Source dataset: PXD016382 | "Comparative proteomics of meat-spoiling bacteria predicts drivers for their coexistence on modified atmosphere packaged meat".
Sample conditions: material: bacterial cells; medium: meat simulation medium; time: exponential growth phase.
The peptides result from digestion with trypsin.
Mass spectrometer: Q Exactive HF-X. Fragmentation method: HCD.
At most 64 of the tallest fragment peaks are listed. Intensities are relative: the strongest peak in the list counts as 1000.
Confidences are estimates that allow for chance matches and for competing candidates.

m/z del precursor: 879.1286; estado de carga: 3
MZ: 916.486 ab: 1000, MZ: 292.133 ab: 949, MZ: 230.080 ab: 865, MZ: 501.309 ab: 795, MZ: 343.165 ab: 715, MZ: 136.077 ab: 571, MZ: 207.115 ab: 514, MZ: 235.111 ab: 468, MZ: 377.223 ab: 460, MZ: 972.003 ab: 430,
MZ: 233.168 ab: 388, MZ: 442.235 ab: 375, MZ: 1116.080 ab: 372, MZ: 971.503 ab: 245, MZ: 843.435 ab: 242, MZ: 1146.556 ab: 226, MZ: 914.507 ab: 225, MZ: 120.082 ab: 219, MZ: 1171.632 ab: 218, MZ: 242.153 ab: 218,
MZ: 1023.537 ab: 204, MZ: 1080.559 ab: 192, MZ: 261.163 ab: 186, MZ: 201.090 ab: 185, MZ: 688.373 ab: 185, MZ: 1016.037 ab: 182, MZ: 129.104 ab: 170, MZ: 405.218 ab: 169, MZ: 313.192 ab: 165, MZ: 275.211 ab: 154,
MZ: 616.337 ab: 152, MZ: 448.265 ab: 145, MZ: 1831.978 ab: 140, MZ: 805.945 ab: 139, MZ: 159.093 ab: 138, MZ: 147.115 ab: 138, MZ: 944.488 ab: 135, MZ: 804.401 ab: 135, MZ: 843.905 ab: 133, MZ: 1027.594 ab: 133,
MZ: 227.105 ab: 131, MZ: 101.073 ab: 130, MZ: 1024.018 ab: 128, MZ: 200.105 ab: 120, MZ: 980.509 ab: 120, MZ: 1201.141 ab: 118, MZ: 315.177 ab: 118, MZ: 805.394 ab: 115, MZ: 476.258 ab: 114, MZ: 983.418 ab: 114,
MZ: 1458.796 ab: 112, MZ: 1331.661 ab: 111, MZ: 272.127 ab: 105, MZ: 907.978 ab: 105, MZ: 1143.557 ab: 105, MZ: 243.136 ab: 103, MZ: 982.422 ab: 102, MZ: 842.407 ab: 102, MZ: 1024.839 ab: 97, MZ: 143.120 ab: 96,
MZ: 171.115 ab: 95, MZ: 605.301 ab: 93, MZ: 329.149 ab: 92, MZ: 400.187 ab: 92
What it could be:
- YAGLAEAQPEFTTTQLANLDPEKK (99%)
Modifications: none
Calculated mass: 2634.3177 Da
Matched intensity: 70%
Precursor neutral mass: 2634.364 Da
Residues whose order the peaks leave open: Y1-A2, P9-F11, T12-Q15, A17-L19, P21-E22
Peaks accounted for:
101.073,imm Q
120.082,imm F
129.104,y1-H2O
136.077,imm Y
143.120,internal-GL-CO
147.115,y1
171.115,internal-GL
200.105,internal-AQ
201.090,internal-AE
207.115,a2
227.105,internal-PE
235.111,b2
242.153,y4-H2O++
272.127,internal-AEA
275.211,y2
292.133,b3
313.192,internal-QLA
329.149,internal-EAQ
343.165,internal-NLD
377.223,a4
400.187,internal-AEAQ
405.218,b4
448.265,a5
476.258,b5
501.309,y4
605.301,b6
616.337,y5
804.401,b8
907.978,y16-NH3++
914.507,y8
916.486,y16++
971.503,y17-H2O++
972.003,y17-NH3++
980.509,y17++
1016.037,y18++
1027.594,y9
1080.559,y19++
1116.080,y20++
1201.141,y22++
1458.796,y13
1831.978,y16